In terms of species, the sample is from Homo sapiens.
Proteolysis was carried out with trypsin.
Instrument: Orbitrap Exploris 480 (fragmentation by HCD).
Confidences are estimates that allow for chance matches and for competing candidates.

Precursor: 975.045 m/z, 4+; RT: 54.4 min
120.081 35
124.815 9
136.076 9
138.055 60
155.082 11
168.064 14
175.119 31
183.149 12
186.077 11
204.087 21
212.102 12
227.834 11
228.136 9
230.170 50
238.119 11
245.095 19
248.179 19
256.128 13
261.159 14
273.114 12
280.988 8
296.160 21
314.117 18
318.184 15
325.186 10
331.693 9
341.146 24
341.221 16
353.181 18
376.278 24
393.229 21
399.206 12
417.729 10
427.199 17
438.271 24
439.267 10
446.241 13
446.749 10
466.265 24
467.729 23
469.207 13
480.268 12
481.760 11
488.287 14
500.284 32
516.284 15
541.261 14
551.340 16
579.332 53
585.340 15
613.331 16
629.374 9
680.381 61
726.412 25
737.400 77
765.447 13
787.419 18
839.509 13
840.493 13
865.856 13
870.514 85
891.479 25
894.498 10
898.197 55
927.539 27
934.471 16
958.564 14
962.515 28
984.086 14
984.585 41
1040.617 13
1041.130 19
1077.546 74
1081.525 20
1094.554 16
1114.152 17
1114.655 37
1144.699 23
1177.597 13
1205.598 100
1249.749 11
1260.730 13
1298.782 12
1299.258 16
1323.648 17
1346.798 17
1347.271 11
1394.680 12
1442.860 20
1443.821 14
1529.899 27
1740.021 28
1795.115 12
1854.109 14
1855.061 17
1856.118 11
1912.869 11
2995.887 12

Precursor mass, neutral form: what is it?
3896.151 Da = 4 × (m/z − 1.00728).

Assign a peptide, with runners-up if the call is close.
1. (tmt)-YSVTGPGADQPPTGIFIINPISGQLSVTK(tmt)PLDR (confidence 99%)

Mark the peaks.
120.08 [imm. F], 136.08 [imm. Y], 155.08 [int GP], 175.12 [y1], 212.10 [int NP], 228.14 [int IN], 230.17 [whole tag], 238.12 [int TGP-H2O], 256.13 [int TGP], 261.16 [int IF], 273.11 [y2-NH3], 296.16 [int PPT], 318.18 [int GIF], 325.19 [int INP], 341.15 [int DQP], 341.22 [int IIN], 353.18 [int PPTG], 393.23 [b1], 438.27 [int IINP], 466.27 [int PPTGI], 469.21 [int PGADQ], 480.27 [b2], 488.29 [int FIIN], 500.28 [y4], 516.28 [int PTGIF], 551.34 [a3], 579.33 [b3], 613.33 [int PPTGIF], 680.38 [b4], 737.40 [b5], 765.45 [y12++], 865.86 [y22+++], 870.51 [y14++], 891.48 [b7], 898.20 [y23+++], 927.54 [y15++], 962.52 [b8], 984.09 [y16++], 1040.62 [y17++], 1077.55 [b9], 1114.15 [y18++], 1114.66 [y18++ 13C], 1144.70 [y8], 1205.60 [b10], 1249.75 [y21++], 1346.80 [y23++], 1442.86 [y11], 1529.90 [y12], 1740.02 [y14]

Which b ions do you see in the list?
b1, b2, b3, b4, b5, b7, b8, b9 and b10.

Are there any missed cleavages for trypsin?
It has none.